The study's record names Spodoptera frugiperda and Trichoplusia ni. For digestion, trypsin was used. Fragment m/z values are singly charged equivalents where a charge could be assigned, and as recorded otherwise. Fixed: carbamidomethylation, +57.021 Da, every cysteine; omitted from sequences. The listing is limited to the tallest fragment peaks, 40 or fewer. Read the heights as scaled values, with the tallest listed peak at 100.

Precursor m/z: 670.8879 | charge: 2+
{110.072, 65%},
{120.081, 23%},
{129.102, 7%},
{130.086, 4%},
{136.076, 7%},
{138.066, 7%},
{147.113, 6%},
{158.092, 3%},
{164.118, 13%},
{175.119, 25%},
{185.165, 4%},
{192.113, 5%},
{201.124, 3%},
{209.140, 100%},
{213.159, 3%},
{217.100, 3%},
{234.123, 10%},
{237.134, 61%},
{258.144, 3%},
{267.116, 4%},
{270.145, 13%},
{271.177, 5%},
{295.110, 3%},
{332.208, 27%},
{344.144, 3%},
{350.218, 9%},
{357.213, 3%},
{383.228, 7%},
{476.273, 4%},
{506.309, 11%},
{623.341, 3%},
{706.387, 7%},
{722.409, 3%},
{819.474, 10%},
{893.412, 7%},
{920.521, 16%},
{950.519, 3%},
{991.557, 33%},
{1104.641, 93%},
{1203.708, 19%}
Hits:
1) HVIATLAEAFLR | 99%
Backbone bonds with an ion: 8 of 11
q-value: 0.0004
Peak annotations: 110.072 is H immonium; 120.081 is F immonium; 158.092 is y1-NH3; 175.119 is y1; 185.165 is VI-CO internal; 209.140 is a2; 213.159 is VI internal; 237.134 is b2; 271.177 is y2-NH3; 332.208 is b3-H2O; 350.218 is b3; 357.213 is ATLA internal; 506.309 is y4; 706.387 is y6; 819.474 is y7; 920.521 is y8; 991.557 is y9; 1104.641 is y10; 1203.708 is y11